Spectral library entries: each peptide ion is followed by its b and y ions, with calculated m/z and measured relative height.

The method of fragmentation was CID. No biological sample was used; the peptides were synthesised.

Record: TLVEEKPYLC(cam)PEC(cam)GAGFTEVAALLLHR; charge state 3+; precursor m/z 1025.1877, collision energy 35
312.1779	3	y2+
350.6974	2	b6++
425.2619	14	y3+
443.2500	5	b4+
446.7900	4	y8++
511.3113	1	y9++
537.2975	3	b9++
538.3460	10	y4+
561.8351	3	y10++
572.2926	11	b5+
617.3128	5	b10++
635.3693	3	y11++
651.4301	12	y5+
663.8801	6	y12++
665.8392	3	b11++
699.3986	1	y13++
700.3876	6	b6+
722.4672	24	y6+
727.9094	5	y14++
730.3605	4	b12++
793.5043	31	y7+
797.4404	4	b7+
807.9247	14	y15++
810.3759	5	b13++
838.8866	6	b14++
872.4460	10	y16++
874.4052	5	b15++
892.5727	13	y8+
902.9158	11	b16++
920.9724	39	y17++
960.5037	13	b8+
976.4501	7	b17++
1000.9877	26	y18++
1057.5297	5	y19++
1073.5878	12	b9+
1091.4952	5	b19++
1122.6630	37	y10+
1139.0614	5	y20++
1141.0294	7	b20++
1176.5480	4	b21++
1187.5878	100	y21++
1212.0665	8	b22++
1233.6184	29	b10+
1251.6353	24	y22++
1268.6085	3	b23++
1269.7313	12	y11+
1316.1565	8	y23++
1325.1506	4	b24++
1326.7528	15	y12+
1330.6711	4	b11+
1380.6779	10	y24++
1381.6926	4	b25++
1397.7899	2	y13+
1430.2120	4	y25++
1450.2220	8	b26++
1454.8114	10	y14+
1459.7137	8	b12+
1486.7540	4	y26++
1614.8420	5	y15+
1619.7444	2	b13+
1676.7659	2	b14+
1747.8030	3	b15+
1804.8245	2	b16+
1840.9374	2	y17+
1951.8928	2	b17+

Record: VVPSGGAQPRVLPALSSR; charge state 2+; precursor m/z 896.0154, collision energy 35
349.1830	5	y3+
383.2289	2	b4+
462.2671	7	y4+
499.8089	5	y9++
533.3042	3	y5+
548.3353	17	y10++
568.3090	3	b7+
581.3406	3	b12++
612.3646	10	y11++
629.8669	2	b13++
630.3569	50	y6+
647.8831	5	y12++
665.3855	5	b14++
676.3939	8	y13++
696.3675	12	b8+
704.9046	10	y14++
721.9276	3	b15++
743.4410	23	y7+
748.4206	8	y15++
765.4435	8	b16++
793.4203	5	b9+
796.9470	100	y16++
808.9596	3	b17++
842.5094	55	y8+
846.4812	17	y17++
949.5214	12	b10+
1048.5898	5	b11+
1095.6633	10	y10+
1161.6738	25	b12+
1294.7590	3	y12+
1329.7638	12	b14+
1442.8478	10	b15+
1529.8799	5	b16+
1616.9119	20	b17+

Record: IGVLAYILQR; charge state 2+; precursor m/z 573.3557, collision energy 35
171.1128	1	b2+
175.1190	4	y1+
270.1812	20	b3+
303.1775	32	y2+
383.2653	15	b4+
416.2616	37	y3+
438.7687	2	y7++
454.3024	40	b5+
488.3029	10	y8++
516.8137	3	y9++
529.3456	35	y4+
617.3657	26	b6+
692.4090	100	y5+
730.4498	28	b7+
763.4461	71	y6+
843.5339	30	b8+
876.5302	42	y7+
971.5924	13	b9+
975.5986	4	y8+
1032.6200	4	y9+

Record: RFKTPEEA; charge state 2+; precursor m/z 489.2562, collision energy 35
219.0975	2	y2+
304.1768	3	b2+
315.6897	2	b5++
348.1401	4	y3+
380.2110	21	b6++
432.2718	17	b3+
445.1929	100	y4+
533.3195	16	b4+
546.2406	6	y5+
630.3722	2	b5+
759.4148	18	b6+
821.4039	2	y7+
888.4574	7	b7+

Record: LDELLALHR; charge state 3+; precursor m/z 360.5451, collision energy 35
156.5926	3	y2++
175.1190	2	y1+
213.1346	3	y3++
229.1183	60	b2+
248.6532	7	y4++
305.1952	11	y5++
312.1779	9	y2+
425.2619	10	y3+
426.2585	64	y7++
453.2582	1	b8++
471.2449	5	b4+
483.7720	100	y8++
496.2990	13	y4+
584.3290	3	b5+
609.3831	5	y5+
655.3661	2	b6+

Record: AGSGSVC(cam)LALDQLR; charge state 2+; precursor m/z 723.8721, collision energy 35
288.2030	9	y2+
360.1514	3	b5+
414.7505	1	y7++
416.2616	24	y3+
459.2198	5	b6+
494.7658	2	y8++
531.2885	74	y4+
544.3000	2	y9++
587.8161	3	y10++
616.3268	4	y11++
619.2504	3	b7+
644.3726	61	y5+
659.8428	10	y12++
688.3536	5	y13++
715.4097	100	y6+
732.3345	3	b8+
803.3716	15	b9+
828.4938	38	y7+
916.4557	20	b10+
988.5244	99	y8+
1031.4827	14	b11+
1087.5929	23	y9+
1159.5413	7	b12+
1174.6249	7	y10+
1231.6464	1	y11+
1272.6252	10	b13+

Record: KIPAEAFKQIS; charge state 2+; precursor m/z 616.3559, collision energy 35
219.1339	1	y2+
242.1863	13	b2+
347.1925	2	y3+
410.2762	1	b4+
443.2633	7	b8++
475.2875	4	y4+
495.7664	39	y9++
507.2926	6	b9++
539.3188	5	b5+
552.3084	18	y10++
563.8346	66	b10++
610.3559	1	b6+
622.3559	1	y5+
693.3930	6	y6+
757.4243	10	b7+
822.4356	4	y7+
885.5193	36	b8+
893.4727	2	y8+
990.5255	100	y9+
1013.5778	3	b9+
1103.6095	6	y10+